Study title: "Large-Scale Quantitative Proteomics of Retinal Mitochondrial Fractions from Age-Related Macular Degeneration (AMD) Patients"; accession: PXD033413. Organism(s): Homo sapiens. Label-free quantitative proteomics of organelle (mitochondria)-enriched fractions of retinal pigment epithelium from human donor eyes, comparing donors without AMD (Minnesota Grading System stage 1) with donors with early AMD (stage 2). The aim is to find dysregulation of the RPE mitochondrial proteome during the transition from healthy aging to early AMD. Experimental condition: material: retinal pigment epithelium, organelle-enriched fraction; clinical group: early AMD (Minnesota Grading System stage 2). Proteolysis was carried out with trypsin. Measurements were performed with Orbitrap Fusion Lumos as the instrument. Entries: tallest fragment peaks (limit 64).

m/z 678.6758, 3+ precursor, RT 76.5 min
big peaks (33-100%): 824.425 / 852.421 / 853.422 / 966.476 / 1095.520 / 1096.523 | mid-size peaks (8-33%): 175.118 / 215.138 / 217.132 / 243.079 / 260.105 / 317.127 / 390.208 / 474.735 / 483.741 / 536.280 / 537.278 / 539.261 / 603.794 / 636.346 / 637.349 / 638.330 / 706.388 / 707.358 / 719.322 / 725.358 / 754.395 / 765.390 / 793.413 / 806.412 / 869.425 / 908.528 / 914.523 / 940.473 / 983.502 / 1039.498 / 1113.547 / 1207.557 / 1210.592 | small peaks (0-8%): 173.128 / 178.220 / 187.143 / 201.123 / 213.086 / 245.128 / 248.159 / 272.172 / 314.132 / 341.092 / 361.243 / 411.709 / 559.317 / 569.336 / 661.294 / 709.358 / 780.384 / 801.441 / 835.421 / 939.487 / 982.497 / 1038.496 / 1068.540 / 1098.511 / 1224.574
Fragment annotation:
m/z 248.159: y2 +TK
m/z 361.243: y3 +I
m/z 754.395: y6 +TYE
m/z 869.425: y7 +D
m/z 966.476: y8 +P
m/z 483.741: y8²⁺
m/z 1113.547: y9 +F
m/z 1210.592: y10 +P
m/z 201.123: b2 +VT
m/z 539.261: b6
m/z 638.330: b7 +V
m/z 725.358: b8 +S
m/z 824.425: b9 +V
m/z 1068.540: b11 +PF
m/z 474.735: y8-H2O²⁺
m/z 1095.520: y9-H2O
m/z 1096.523: y9-NH3
m/z 806.412: b9-H2O
m/z 173.128: a2
m/z 187.143: IT-CO internal
m/z 213.086: PD internal
m/z 215.138: IT internal
m/z 217.132: PF-CO internal
m/z 245.128: PF internal
m/z 314.132: PDT internal
m/z 719.322: PDTYEI internal
Suggested sequence: VTGSGHVSVPFPDTYEITK (prob. 99%)
PTMs: none
Formula: C92H140N22O30
Calculated mass: 2033.0106 Da
Matched intensity: 51%
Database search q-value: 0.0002
From protein: Signal peptidase complex subunit 3 (SPCS3, P61009)
Location: 160-178
Order not shown by the fragments: V1-T2, G3-H6, T14-E16, T18-K19